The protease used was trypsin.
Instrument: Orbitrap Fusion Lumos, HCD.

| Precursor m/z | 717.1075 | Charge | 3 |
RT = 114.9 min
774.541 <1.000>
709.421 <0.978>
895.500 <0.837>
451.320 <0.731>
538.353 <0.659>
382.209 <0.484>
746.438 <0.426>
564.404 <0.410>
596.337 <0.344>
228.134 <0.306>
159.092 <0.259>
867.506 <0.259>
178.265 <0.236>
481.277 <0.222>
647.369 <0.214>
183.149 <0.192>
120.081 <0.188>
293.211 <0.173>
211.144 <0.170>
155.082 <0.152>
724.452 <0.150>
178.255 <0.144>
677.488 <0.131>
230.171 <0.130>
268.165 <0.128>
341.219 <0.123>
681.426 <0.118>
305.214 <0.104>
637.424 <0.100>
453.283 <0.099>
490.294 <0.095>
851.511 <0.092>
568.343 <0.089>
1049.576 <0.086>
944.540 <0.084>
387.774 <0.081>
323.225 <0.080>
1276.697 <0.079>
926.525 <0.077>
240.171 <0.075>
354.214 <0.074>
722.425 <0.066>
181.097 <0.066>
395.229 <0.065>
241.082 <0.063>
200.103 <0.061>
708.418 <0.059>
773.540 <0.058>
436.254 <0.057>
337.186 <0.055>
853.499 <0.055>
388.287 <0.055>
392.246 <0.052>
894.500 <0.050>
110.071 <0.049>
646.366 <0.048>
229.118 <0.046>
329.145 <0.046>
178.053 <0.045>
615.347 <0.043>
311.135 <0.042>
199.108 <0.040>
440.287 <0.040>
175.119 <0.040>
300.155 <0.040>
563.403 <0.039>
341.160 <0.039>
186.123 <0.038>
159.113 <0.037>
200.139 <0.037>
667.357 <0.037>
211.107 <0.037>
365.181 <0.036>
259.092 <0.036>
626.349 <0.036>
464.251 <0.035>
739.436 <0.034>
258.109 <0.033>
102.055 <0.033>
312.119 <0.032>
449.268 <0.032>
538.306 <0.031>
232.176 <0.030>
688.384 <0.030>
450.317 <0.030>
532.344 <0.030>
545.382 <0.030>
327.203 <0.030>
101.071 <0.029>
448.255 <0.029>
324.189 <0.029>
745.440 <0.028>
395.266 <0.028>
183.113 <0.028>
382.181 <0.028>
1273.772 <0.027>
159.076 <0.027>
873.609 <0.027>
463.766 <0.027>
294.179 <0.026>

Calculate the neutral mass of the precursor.
2148.301 Da, found by subtracting 1.00728 from the m/z and multiplying the difference by 3.

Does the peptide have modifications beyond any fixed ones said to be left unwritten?
Yes, list a TMTpro tag on the N-terminus and a TMTpro tag on K14.

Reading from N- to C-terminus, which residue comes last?
Lysine, written K.

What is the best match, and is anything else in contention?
{"(+304.21)-SGFLWPGLNVPLIK(+304.21)": "very strong, 99%"}

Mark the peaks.
mz,ion
120.081,F immonium
155.082,internal PG
159.092,W immonium
183.149,internal PL-28
200.139,internal LN-28
211.144,internal PL
228.134,internal LN
268.165,internal PGL
305.214,intact tag
327.203,internal LNV
341.160,internal WPG
382.209,internal PGLN
387.774,y4^2+
392.246,b1
449.268,b2
451.320,y1
481.277,internal PGLNV
564.404,y2
568.343,a3
596.337,b3
677.488,y3
681.426,a4
709.421,b4
774.541,y4
867.506,a5
873.609,y5
895.500,b5
1049.576,b7
1276.697,b9

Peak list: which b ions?
b1, b2, b3, b4, b5, b7 and b9.